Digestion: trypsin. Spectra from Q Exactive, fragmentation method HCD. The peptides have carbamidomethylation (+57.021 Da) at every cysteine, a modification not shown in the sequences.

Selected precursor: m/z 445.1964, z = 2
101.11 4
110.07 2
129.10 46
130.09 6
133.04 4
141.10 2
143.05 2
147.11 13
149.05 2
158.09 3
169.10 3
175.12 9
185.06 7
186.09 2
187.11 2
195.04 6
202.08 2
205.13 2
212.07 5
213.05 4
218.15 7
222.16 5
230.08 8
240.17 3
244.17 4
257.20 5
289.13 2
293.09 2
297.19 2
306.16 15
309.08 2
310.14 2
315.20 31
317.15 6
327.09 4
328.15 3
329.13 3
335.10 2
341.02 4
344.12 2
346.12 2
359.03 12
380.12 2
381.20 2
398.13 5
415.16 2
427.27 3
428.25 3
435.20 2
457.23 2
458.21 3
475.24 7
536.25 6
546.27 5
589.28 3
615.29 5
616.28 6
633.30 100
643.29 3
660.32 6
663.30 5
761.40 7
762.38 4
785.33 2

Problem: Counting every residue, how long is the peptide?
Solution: 8 residues.

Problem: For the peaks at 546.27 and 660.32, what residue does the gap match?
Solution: Gap of 114.05 observed, consistent with residue mass 114.04 for asparagine (N).

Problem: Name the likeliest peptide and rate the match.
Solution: DNNACPAK, probability 99%

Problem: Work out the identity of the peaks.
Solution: 101.11 immonium K; 129.10 y1-H2O; 130.09 y1-NH3; 133.04 immonium C(cam); 147.11 y1; 202.08 a2; 212.07 b2-H2O; 213.05 b2-NH3; 218.15 y2; 230.08 b2; 297.19 y3-H2O; 315.20 y3; 327.09 b3-NH3; 329.13 internal-ACP; 344.12 b3; 346.12 internal-NAC; 398.13 b4-NH3; 415.16 b4; 457.23 y4-H2O; 458.21 y4-NH3; 475.24 y4; 546.27 y5; 643.29 y6-NH3; 660.32 y6

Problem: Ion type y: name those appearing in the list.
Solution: y1, y2, y3, y4, y5 and y6.

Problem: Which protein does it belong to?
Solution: Glycoside hydrolase family 19 catalytic domain-containing protein (At4g01700, A0A654FL20), residues 55 to 62; it is shared, with other genes numbering 2.

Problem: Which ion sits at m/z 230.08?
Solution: mz=230.08; ion=b2; description=the first 2 residues (DN), charge 1+

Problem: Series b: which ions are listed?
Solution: b2, b3 and b4.